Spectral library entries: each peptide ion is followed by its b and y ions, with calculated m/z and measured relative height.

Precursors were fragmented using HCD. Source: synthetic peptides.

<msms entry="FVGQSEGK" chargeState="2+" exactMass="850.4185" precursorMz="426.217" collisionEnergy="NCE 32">
<m_z>704.357 605.289 548.267 432.224 420.209 352.682 333.177 304.166 274.637 247.144 204.134 147.113</m_z>
<height>18 100 2 1 14 1 5 2 1 17 15 4</height>
<annotation>"y7" "y6" "y5" "b4" "y4" "y7^2+" "y3" "b3" "y5^2+" "b2" "y2" "y1"</annotation>
</msms>

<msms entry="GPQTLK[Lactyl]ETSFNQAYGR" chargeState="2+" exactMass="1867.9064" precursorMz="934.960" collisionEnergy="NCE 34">
<m_z>1714.839 1586.781 1485.733 1372.649 1172.533 1043.490 942.443 855.411 708.342 594.299 497.272 466.241 395.204 384.188 283.140 232.140 175.119 155.081</m_z>
<height>4 31 36 100 83 61 34 16 11 8 4 17 13 17 14 15 21 16</height>
<annotation>"y14" "y13" "y12" "y11" "y10" "y9" "y8" "y7" "y6" "y5" "b5" "y4" "y3" "b4" "b3" "y2" "y1" "b2"</annotation>
</msms>

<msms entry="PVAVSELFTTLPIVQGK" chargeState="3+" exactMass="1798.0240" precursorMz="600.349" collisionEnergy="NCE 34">
<m_z>754.482 696.393 641.398 583.309 431.261 332.193 321.203 268.166 204.134 197.128 147.113</m_z>
<height>14 42 100 27 26 17 22 27 11 18 23</height>
<annotation>"y7" "b7" "y6" "b6" "y4" "y3" "y6^2+" "b3" "y2" "b2" "y1"</annotation>
</msms>

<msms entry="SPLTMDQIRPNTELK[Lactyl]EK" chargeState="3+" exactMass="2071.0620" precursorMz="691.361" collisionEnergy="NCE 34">
<m_z>1139.588 944.496 887.954 837.430 771.910 714.396 593.825 298.176 276.155 185.092 147.113</m_z>
<height>13 45 100 53 22 20 11 20 28 63 77</height>
<annotation>"b10" "y15^2+" "y14^2+" "y13^2+" "y12^2+" "y11^2+" "y9^2+" "b3" "y2" "b2" "y1"</annotation>
</msms>

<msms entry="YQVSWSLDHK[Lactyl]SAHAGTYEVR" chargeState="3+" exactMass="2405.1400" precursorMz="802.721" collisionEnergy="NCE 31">
<m_z>1928.925 1742.846 1542.729 1474.696 1427.703 1316.627 1290.644 1090.528 1066.987 1058.016 1008.482 1003.496 1002.466 979.452 964.966 932.458 871.926 841.900 828.410 806.381 795.400 771.868 724.362 714.355 702.333 667.341 664.309 645.826 566.293 478.230 466.733 403.230 398.203 391.198 334.174 292.129 274.187 175.119</m_z>
<height>1 1 1 1 3 1 11 17 1 45 52 11 1 1 17 9 23 1 11 7 17 7 16 16 1 2 1 4 2 4 3 5 1 13 2 100 27 13</height>
<annotation>"y16" "y15" "y13" "b12" "y12" "b10" "y11" "y10" "b18^2+" "y18^2+" "y17^2+" "y9" "b17^2+" "b8" "y16^2+" "y8" "y15^2+" "b14^2+" "y14^2+" "b13^2+" "y7" "y13^2+" "y6" "y12^2+" "b11^2+" "y5" "b5" "y11^2+" "y4" "b4" "y8^2+" "y3" "y7^2+" "b3" "y5^2+" "b2" "y2" "y1"</annotation>
</msms>

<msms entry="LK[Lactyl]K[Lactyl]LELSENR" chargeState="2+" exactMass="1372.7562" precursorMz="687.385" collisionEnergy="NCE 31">
<m_z>1260.679 1060.563 869.534 860.447 756.450 747.363 630.843 627.408 618.321 600.330 530.785 514.324 505.237 435.271 430.727 418.204 314.207 289.162 175.119</m_z>
<height>1 100 1 83 5 55 16 4 27 2 3 51 25 2 1 4 64 17 27</height>
<annotation>"y9" "y8" "b6" "y7" "b5" "y6" "y9^2+" "b4" "y5" "b9^2+" "y8^2+" "b3" "y4" "b6^2+" "y7^2+" "y3" "b2" "y2" "y1"</annotation>
</msms>

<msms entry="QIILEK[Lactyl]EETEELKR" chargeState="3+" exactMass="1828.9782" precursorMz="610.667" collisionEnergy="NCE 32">
<m_z>1362.675 1233.632 1033.516 904.473 797.477 794.925 775.431 738.383 681.841 674.383 617.320 545.341 416.298 388.219 355.234 303.214 242.150 208.653 175.119</m_z>
<height>5 29 35 16 9 43 32 68 32 15 65 3 13 5 8 17 12 1 100</height>
<annotation>"y10" "y9" "y8" "y7" "b6" "y12^2+" "y6" "y11^2+" "y10^2+" "y5" "y9^2+" "y4" "y3" "y6^2+" "b3" "y2" "b2" "y3^2+" "y1"</annotation>
</msms>

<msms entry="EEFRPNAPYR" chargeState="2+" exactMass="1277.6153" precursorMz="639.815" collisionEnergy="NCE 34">
<m_z>1104.511 941.448 873.469 844.395 773.358 717.368 620.315 575.294 562.262 510.772 506.272 437.238 435.235 422.701 406.161 359.188 338.182 259.092 175.119</m_z>
<height>16 1 9 28 6 96 5 22 20 100 7 5 12 3 1 10 2 15 54</height>
<annotation>"b9" "b8" "y7" "b7" "b6" "y6" "y5" "y9^2+" "b4" "y8^2+" "y4" "y7^2+" "y3" "b7^2+" "b3" "y6^2+" "y2" "b2" "y1"</annotation>
</msms>

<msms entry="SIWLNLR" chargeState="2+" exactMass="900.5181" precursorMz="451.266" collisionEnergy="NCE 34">
<m_z>701.409 515.330 500.287 402.246 387.203 288.203 201.123 175.119</m_z>
<height>79 100 4 28 10 8 4 32</height>
<annotation>"y5" "y4" "b4" "y3" "b3" "y2" "b2" "y1"</annotation>
</msms>

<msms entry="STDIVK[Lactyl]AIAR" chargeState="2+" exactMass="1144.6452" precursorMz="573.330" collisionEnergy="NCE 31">
<m_z>1058.620 971.541 957.573 900.504 842.546 787.420 729.462 716.383 630.393 516.266 486.274 430.277 421.777 417.198 365.235 359.240 315.700 304.114 246.156 189.087 175.119</m_z>
<height>1 1 44 1 26 2 100 1 89 6 1 39 4 18 15 14 5 63 23 23 47</height>
<annotation>"y9" "b9" "y8" "b8" "y7" "b7" "y6" "b6" "y5" "b5" "b9^2+" "y4" "y7^2+" "b4" "y6^2+" "y3" "y5^2+" "b3" "y2" "b2" "y1"</annotation>
</msms>

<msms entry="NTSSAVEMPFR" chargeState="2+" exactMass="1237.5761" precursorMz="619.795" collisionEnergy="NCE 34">
<m_z>1124.541 1023.493 936.461 849.429 778.392 679.323 550.281 419.240 322.187 216.098 175.119</m_z>
<height>9 87 54 53 50 39 43 30 10 60 100</height>
<annotation>"y10" "y9" "y8" "y7" "y6" "y5" "y4" "y3" "y2" "b2" "y1"</annotation>
</msms>

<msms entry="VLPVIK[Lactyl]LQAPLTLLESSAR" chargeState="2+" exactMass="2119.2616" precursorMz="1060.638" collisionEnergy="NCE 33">
<m_z>1711.995 1598.911 1398.795 1285.711 1157.652 1086.615 989.563 876.479 835.565 775.431 722.481 662.347 549.263 522.365 420.220 409.281 310.213 246.156 213.160 175.119</m_z>
<height>15 37 60 71 64 100 3 5 7 4 18 5 6 5 13 16 51 2 12 10</height>
<annotation>"y15" "y14" "y13" "y12" "y11" "y10" "y9" "y8" "b7" "y7" "b6" "y6" "y5" "b5" "y4" "b4" "b3" "y2" "b2" "y1"</annotation>
</msms>